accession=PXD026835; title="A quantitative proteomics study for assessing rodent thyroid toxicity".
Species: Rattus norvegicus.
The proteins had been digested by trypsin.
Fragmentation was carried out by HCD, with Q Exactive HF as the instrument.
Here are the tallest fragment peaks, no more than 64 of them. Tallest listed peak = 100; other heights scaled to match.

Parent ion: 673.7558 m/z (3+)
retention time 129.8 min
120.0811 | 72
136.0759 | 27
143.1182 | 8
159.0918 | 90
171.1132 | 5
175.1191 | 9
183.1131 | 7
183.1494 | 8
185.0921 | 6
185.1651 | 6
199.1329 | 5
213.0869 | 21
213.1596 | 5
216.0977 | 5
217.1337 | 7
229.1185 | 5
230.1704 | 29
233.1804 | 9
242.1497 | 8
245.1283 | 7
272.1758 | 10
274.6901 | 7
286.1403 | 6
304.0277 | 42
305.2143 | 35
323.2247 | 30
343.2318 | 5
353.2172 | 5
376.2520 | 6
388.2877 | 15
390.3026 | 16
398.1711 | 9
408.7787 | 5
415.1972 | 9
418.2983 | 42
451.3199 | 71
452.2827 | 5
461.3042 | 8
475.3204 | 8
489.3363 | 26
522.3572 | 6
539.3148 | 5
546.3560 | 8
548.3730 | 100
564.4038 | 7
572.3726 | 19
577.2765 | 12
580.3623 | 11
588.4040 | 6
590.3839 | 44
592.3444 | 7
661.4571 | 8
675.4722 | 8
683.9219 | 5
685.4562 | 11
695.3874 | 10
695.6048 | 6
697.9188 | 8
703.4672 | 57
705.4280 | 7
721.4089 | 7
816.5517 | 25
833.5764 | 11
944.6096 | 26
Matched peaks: {"451.3199": "y1", "548.3730": "y2", "274.6901": "y2^2", "661.4571": "y3", "418.2983": "b1", "489.3363": "b2", "590.3839": "b3", "703.4672": "b4", "816.5517": "b5", "944.6096": "b6", "572.3726": "b3-H2O", "685.4562": "b4-H2O", "390.3026": "a1", "675.4722": "a4", "229.1185": "LD internal", "242.1497": "LQ internal", "415.1972": "WLD internal", "159.0918": "immonium W", "305.2143": "whole tag"}
Leading candidate: (tmtpro)-IATLLQWLDLPK(tmtpro)
Posterior probability: 99%
Modified residues: a TMTpro tag on the N-terminus and a TMTpro tag on K12
Chemical formula: C84[13C]14H161N17[15N]4O23
Calculated monoisotopic mass: 2018.2425 Da
Mass error: +1.5 ppm
Bonds covered: 9 of 11
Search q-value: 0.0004